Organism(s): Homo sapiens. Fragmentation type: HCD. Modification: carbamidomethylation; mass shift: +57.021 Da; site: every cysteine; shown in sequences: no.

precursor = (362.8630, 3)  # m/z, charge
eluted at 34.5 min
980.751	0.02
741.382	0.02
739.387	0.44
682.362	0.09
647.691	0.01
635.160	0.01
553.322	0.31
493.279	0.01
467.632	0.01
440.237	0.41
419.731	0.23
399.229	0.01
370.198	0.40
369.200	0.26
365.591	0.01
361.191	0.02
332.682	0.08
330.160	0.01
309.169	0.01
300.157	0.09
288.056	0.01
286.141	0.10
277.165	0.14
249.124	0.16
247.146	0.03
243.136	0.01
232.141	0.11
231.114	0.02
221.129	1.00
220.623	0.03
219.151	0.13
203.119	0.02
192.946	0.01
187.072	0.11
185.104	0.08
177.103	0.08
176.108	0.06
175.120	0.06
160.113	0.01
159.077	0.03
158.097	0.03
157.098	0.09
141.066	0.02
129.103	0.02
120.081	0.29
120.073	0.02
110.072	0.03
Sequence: TFVGELAHGR (0.99)
Elemental formula: C48H75N15O14 | Precursor error: +4.9 ppm | Explained intensity: 92% | Backbone bonds with an ion: 8 of 9 | Protein's organism: Homo sapiens | Measured neutral mass: 1085.567 Da | Residues the ladder does not order: T1-F2
Annotation: y1 (175.120); y2 (232.141); y3 (369.200); y3++ (185.104); y4 (440.237); y4++ (220.623); y5 (553.322); y5++ (277.165); y6 (682.362); y7 (739.387); y7++ (370.198); y8++ (419.731); b2 (249.124); y6-H2O++ (332.682); y7-H2O++ (361.191); b2-H2O (231.114); a2 (221.129); internal-VG-CO (129.103); internal-VG (157.098); internal-GE-CO (159.077); internal-GE (187.072); internal-FV-CO (219.151); internal-EL (243.136); internal-FV (247.146); internal-VGE (286.141); internal-GEL (300.157); H immonium (110.072); F immonium (120.081)